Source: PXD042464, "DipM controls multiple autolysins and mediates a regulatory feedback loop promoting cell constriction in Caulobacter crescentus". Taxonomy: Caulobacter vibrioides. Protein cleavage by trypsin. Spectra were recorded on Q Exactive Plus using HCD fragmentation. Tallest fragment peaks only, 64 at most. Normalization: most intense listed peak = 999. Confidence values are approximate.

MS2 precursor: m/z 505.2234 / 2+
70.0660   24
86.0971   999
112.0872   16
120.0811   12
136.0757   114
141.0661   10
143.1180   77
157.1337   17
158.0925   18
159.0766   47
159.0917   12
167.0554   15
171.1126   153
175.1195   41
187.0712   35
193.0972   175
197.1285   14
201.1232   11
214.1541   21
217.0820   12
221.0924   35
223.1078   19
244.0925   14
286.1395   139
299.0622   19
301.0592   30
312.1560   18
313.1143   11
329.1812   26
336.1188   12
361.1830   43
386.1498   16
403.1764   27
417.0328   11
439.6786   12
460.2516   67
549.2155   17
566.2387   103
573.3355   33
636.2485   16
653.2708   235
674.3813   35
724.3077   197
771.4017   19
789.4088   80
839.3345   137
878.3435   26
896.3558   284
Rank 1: LGDASYN[Ammonia-loss]MR
Reliability: 75%
Ion assignments: imm. L/I 86.0971; y8 896.3558; y5 653.2708; y6 724.3077; b2 171.1126; b3 286.1395; y7 839.3345; imm. Y 136.0757; y4 566.2387; a2 143.1180; int. AS 159.0766; y1 175.1195; int. DA 187.0712; y3 403.1764; y8-H2O 878.3435; y1-NH3 158.0925; y4-NH3 549.2155; y5-NH3 636.2485; imm. R-NH3 112.0872; y3-NH3 386.1498; int. GDA 244.0925; y8-H2O^2 439.6786; int. AS-H2O 141.0661